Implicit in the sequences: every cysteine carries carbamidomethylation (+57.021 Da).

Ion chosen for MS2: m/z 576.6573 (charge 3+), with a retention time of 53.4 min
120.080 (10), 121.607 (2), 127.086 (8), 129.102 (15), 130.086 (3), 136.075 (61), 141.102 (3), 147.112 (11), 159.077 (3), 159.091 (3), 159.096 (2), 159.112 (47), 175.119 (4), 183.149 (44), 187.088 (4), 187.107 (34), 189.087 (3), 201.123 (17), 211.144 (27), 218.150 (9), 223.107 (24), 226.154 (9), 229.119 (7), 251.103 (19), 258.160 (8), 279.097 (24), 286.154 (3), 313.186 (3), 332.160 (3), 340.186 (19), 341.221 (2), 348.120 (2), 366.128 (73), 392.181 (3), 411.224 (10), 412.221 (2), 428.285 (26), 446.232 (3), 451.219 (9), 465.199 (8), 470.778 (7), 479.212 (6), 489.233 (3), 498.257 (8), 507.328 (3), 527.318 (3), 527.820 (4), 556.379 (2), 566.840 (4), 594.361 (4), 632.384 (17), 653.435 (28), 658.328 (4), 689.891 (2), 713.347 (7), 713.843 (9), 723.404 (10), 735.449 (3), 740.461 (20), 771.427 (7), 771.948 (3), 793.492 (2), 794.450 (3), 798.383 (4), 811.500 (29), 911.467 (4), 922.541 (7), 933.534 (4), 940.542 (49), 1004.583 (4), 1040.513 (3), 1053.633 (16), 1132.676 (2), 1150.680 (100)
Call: VSYDIPIEASPKPIAK 0.99
Modified residues: none; Formula: C80H130N18O24; Explained intensity: 87%; Backbone bonds with an ion: 13 of 15; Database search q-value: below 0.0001; Residues whose order the peaks leave open: V1-S2, P13-I14
Ions assigned: {"y_11": 1150.680, "SYD internal": 366.128, "Y immonium": 136.075, "y_9": 940.542, "a_2": 159.112, "IP-CO internal": 183.149, "b_2": 187.107, "y_8": 811.500, "y_6": 653.435, "IP internal": 211.144, "y_4": 428.285, "YD internal": 279.097, "SY-CO internal": 223.107, "y_7": 740.461, "PIE internal": 340.186, "SY internal": 251.103, "y_12²⁺": 632.384, "y_2-NH3": 201.123, "y_10": 1053.633, "y_1-H2O": 129.102, "y_1": 147.112, "PIEA internal": 411.224, "y_2": 218.150, "PK internal": 226.154, "b_4": 465.199, "PIEAS internal": 498.257, "y_14²⁺": 771.427, "DI internal": 229.119, "y_9²⁺": 470.778, "y_9-H2O": 922.541, "SYDI internal": 479.212, "y_10²⁺ iso1": 527.820, "y_11-H2O²⁺": 566.840, "PKPIA internal": 507.328, "y_10²⁺": 527.318, "b_3-H2O": 332.160, "AS internal": 159.077, "YDI internal": 392.181, "YDIP internal": 489.233, "y_1-NH3": 130.086, "SPK internal": 313.186, "y_11-H2O": 1132.676, "SYD-H2O internal": 348.120, "y_13²⁺": 689.891, "y_8-H2O": 793.492, "y_5": 556.379}

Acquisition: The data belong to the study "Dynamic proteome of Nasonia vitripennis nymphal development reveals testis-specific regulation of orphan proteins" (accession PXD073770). Species: Nasonia vitripennis. The digesting enzyme was trypsin. The measurements were made on Q Exactive HF.